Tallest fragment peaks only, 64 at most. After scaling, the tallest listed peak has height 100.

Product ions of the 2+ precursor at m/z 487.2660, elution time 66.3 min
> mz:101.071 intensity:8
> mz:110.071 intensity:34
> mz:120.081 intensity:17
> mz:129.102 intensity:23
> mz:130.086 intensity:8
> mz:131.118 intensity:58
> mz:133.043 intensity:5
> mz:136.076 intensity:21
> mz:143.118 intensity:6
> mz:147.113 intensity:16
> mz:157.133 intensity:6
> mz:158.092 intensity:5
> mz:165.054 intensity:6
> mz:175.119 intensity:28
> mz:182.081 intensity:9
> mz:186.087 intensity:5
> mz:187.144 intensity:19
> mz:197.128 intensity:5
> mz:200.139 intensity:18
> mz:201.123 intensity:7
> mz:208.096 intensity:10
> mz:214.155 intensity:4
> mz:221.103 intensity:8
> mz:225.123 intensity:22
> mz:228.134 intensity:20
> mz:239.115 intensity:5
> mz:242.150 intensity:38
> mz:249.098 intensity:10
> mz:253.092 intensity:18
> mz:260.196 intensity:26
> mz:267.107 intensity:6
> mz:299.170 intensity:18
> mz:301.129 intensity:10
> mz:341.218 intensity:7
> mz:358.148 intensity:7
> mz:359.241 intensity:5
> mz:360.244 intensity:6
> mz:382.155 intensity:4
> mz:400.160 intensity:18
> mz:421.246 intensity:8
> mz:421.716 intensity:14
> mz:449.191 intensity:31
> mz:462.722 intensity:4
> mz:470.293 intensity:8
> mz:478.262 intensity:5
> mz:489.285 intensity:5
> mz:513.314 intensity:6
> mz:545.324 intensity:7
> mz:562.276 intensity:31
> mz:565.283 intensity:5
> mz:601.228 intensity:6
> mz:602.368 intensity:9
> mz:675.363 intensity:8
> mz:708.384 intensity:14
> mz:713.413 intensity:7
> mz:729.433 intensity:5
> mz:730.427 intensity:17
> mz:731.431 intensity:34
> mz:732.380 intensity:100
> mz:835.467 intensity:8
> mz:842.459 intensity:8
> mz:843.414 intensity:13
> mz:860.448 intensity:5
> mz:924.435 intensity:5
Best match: LQGLLGC(cam)GR (confidence 99%)
Molecular formula: C40H72N14O12S; Monoisotopic mass: 972.5175 Da; Intensity explained: 35%; Observed mass: 972.517 Da; Residues the ladder does not order: L1-Q2, G6-G8
What each peak is: y7 = 732.380; b2 = 242.150; y5 = 562.276; y4 = 449.191; y1 = 175.119; b2-NH3 = 225.123; b3 = 299.170; y8-NH3 = 843.414; Q immonium = 101.071; y6 = 675.363; internal GLLG = 341.218; p-H2O++ = 478.262; C(cam) immonium = 133.043; y1-NH3 = 158.092; a2 = 214.155

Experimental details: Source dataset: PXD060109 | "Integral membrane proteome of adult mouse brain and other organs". Taxon: Mus musculus. Sample conditions: genotype: wild type; material: intestine; extract: integral membrane fraction (carbonate-extracted); time: adult. The digestion used trypsin.